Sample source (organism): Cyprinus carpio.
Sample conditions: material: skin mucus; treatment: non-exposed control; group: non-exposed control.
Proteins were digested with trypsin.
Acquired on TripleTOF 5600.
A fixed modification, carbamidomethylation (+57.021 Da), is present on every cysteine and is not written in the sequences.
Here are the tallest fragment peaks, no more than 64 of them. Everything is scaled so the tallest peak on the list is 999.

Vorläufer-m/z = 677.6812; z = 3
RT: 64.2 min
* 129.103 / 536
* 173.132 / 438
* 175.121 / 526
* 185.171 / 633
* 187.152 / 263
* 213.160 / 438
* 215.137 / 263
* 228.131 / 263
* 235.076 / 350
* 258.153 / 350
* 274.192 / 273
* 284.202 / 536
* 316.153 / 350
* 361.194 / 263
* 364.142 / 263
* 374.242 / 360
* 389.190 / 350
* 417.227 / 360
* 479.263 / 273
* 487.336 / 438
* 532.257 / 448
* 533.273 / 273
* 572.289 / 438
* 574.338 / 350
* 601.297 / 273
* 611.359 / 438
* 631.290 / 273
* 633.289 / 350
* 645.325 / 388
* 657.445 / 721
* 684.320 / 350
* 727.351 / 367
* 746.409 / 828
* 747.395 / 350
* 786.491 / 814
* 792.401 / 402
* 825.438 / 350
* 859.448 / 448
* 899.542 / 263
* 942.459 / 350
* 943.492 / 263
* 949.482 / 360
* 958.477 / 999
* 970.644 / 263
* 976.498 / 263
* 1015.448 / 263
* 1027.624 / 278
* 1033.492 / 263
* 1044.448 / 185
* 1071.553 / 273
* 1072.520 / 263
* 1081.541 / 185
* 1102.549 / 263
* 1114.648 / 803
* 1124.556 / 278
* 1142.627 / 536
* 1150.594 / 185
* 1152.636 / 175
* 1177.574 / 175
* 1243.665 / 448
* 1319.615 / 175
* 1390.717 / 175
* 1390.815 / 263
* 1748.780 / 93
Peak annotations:
- y1, 175.12
- y4, 487.34
- y6, 657.45
- y14 2+, 746.41
- y7, 786.49
- y16 2+, 825.44
- y10, 1027.62
- y11, 1114.65
Suggested sequence: FSM[+15.9949]SATFESGALEGLIAKR, 90%
Modified residues: oxidation on M3
Formula: C89H143N23O29S
Calculated monoisotopic mass: 2030.0143 Da
Backbone bonds with an ion: 8 of 18
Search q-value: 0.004
Observed mass: 2030.022 Da
Stretches of unproven order: F1-M3, S4-A5, T6-E8, G10-L12, G14-L15, I16-K18